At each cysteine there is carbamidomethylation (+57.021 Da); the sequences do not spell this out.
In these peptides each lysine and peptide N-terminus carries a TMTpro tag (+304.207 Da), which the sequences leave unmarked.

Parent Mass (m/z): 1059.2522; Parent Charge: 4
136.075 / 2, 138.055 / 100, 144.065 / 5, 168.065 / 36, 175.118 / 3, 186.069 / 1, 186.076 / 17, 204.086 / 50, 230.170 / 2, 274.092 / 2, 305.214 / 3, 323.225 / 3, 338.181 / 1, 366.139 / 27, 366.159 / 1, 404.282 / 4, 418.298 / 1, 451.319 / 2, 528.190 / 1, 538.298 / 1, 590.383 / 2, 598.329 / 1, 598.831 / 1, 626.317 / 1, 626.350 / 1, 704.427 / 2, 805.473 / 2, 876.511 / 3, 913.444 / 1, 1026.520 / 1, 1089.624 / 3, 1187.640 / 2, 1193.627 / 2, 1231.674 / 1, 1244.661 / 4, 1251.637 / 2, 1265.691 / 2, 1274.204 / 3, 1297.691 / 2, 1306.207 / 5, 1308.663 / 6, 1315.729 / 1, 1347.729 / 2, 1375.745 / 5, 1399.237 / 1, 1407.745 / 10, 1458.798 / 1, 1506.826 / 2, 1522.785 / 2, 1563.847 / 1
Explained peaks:
- y1 +R, 175.12
- y2 +Y, 338.18
- y4 +TV, 538.30
- y7 +M[Oxidation]EV, 913.44
- y8 +L, 1026.52
- y10 +PQ, 1251.64
- y10^2, 626.32
- y11 +G, 1308.66
- y13 +TL, 1522.79
- b1 +V, 404.28
- b3 +SV, 590.38
- b4 +N, 704.43
- b5 +T, 805.47
- b6 +A, 876.51
- b8 +NV, 1089.62
- y10-CH4SO, 1187.64
- y11-CH4SO, 1244.66
- y13-CH4SO, 1458.80
- oxonium HexNAc fragment, 138.06
- oxonium HexNAc fragment, 144.07
- oxonium HexNAc-2H2O, 168.07
- oxonium HexNAc-H2O, 186.08
- oxonium HexNAc, 204.09
- oxonium HexHexNAc, 366.14
- oxonium Hex2HexNAc, 528.19
- Y0^2, 1306.21
- Y1^2, 1407.75
- imm Y, 136.08
- whole tag, 305.21
Sequence: VSVNTAN[Glycan:HexNAc4Hex5]VTLGPQLM[Oxidation]EVTVYR (prob. 0.90)
Calculated mass: 4232.9828 Da | Error: -0.7 ppm | Explained intensity: 89% | Bond coverage: 13 of 20 | Precursor neutral mass: 4232.980 Da | Order not fixed by the main ion series: S2-V3, N7-V8, T9-L10, P12-Q13, M15-V17, T18-V19

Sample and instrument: Species: Homo sapiens. The digesting enzyme was trypsin. Spectra from Orbitrap Exploris 480, fragmentation method HCD.